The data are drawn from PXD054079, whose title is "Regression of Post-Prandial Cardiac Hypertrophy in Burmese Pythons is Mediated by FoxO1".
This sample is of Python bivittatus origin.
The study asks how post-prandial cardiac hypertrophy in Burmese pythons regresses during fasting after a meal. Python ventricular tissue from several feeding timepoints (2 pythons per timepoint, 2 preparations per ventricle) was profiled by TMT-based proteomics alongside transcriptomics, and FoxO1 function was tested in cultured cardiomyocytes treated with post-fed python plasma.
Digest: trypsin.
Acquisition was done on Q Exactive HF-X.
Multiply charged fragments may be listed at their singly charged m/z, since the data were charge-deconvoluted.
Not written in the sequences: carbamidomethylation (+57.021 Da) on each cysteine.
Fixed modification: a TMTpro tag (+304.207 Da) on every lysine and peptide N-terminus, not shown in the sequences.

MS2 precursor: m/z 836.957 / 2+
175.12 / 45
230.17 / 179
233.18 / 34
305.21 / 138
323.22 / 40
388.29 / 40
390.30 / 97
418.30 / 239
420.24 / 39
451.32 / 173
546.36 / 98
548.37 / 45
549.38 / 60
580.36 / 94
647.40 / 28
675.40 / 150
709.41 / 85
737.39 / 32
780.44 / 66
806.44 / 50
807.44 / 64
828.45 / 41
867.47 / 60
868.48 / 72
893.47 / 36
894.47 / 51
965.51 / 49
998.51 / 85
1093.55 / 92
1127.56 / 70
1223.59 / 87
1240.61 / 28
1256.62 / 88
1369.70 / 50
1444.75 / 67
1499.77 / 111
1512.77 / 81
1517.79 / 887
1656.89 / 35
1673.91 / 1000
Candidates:
- LQEMSAEEK (very strong)
Monoisotopic mass: 1671.8999 Da
Matched intensity: 33%
Cleavages seen: 8 of 8
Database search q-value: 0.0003
Protein: Obg-like ATPase 1 (OLA1, A0A9F2QYY7)
Location: 276-284
Species: Python bivittatus
Marked peaks: 305.21 tag ion; 390.30 a1; 418.30 b1; 451.32 y1; 546.36 b2; 580.36 y2; 647.40 a3; 675.40 b3; 709.41 y3; 780.44 y4; 806.44 b4; 867.47 y5; 893.47 b5; 998.51 y6; 1093.55 b7; 1127.56 y7